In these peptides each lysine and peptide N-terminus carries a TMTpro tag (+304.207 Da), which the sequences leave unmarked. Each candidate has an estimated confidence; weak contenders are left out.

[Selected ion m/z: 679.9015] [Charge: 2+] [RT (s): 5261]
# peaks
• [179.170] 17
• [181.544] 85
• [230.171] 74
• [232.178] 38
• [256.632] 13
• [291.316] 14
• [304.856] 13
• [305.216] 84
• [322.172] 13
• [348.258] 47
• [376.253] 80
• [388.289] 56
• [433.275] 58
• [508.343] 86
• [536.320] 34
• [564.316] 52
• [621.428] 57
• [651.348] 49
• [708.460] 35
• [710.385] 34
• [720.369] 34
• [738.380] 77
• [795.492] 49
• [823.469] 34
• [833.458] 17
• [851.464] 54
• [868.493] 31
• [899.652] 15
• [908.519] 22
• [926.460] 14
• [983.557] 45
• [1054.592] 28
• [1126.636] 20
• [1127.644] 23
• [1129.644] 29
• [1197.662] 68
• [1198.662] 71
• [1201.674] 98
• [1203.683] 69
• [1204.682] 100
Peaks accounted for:
* 508.343 = y2 +KG
* 621.428 = y3 +L
* 708.460 = y4 +S
* 795.492 = y5 +S
* 983.557 = y7 +GM
* 376.253 = b1 +A
* 433.275 = b2 +G
* 564.316 = b3 +M
* 651.348 = b4 +S
* 738.380 = b5 +S
* 851.464 = b6 +L
* 908.519 = y6-18
* 720.369 = b5-18
* 833.458 = b6-18
* 348.258 = a1
* 536.320 = a3
* 710.385 = a5
* 823.469 = a6
* 305.216 = intact tag
Assignment: AGMSSLKG
Conf.: high, 99%
Modifications: only the fixed ones
Calculated mass: 1357.7885 Da
Precursor error: -0.0 ppm
Matched intensity: 52%
From protein: T-complex protein 1 subunit zeta (Cct6a, P80317)
Protein positions: 524-531
Taxon: Mus musculus
Measured neutral mass: 1357.788 Da

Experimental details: organism=Mus musculus. The study asks whether chronic fluoxetine treatment in young adulthood changes the synaptic proteome of the cerebral cortex in the Ts65Dn Down syndrome mouse model compared with euploid littermates. Male trisomic and euploid mice received fluoxetine or water from 28 to 88 days of age (4 per group), and synaptic fractions were compared by multiplexed quantitative proteomics. Sample conditions: strain: Ts65Dn x B6C3F1 offspring; material: cerebral cortex synaptic fraction; extract: Triton-insoluble synaptic fraction. Enzyme used for proteolysis: trypsin. Instrument = Orbitrap Fusion.